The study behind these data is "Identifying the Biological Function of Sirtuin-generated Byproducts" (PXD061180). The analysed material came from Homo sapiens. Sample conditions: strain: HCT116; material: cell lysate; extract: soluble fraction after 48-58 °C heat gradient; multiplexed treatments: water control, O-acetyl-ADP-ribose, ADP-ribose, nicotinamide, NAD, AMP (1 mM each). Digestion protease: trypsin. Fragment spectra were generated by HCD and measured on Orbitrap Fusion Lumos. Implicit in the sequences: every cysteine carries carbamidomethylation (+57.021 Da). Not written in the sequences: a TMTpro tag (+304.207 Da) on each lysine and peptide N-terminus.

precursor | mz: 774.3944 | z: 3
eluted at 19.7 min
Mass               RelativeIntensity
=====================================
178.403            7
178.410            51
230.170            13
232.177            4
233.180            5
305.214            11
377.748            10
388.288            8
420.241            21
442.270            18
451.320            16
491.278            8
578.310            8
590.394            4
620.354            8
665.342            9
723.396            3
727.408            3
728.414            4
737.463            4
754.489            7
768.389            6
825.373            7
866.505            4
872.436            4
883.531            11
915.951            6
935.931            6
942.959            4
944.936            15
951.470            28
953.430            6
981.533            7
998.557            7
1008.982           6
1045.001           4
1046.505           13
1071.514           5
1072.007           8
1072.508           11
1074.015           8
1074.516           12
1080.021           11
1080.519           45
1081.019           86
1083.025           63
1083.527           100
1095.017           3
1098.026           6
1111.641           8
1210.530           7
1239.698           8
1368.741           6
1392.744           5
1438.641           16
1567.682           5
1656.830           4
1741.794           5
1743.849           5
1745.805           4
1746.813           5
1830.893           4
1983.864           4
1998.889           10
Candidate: DASSCQEQLDEFRK, probability 0.99
Modifications: only the fixed ones
Molecular formula: C85[13C]14H159N23[15N]4O34S
Backbone bonds with an ion: 12 of 13
From protein: Microtubule-actin cross-linking factor 1, isoforms 1/2/3/4/5 (MACF1, Q9UPN3)
Species: Homo sapiens
Measured neutral mass: 2320.161 Da
Residues the ladder does not order: F12-R13
Annotation: tag ion at 305.214, y(3)++ at 377.748, b(1)+ at 420.241, y(4)++ at 442.270, y(1)+ at 451.320, b(2)+ at 491.278, b(3)+ at 578.310, y(2)-NH3+ at 590.394, y(7)++ at 620.354, b(4)+ at 665.342, y(3)-NH3+ at 737.463, y(3)+ at 754.489, precursor-H2O+++ at 768.389, b(5)+ at 825.373, y(4)-NH3+ at 866.505, y(11)++ at 872.436, y(4)+ at 883.531, y(12)++ at 915.951, b(13)++ at 935.931, y(13)-NH3++ at 942.959, y(13)++ at 951.470, b(6)+ at 953.430, y(5)-NH3+ at 981.533, y(5)+ at 998.557, y(6)+ at 1111.641, b(8)+ at 1210.530, y(7)+ at 1239.698, y(8)+ at 1368.741, b(10)+ at 1438.641, b(11)+ at 1567.682, y(10)+ at 1656.830, y(11)+ at 1743.849, y(12)+ at 1830.893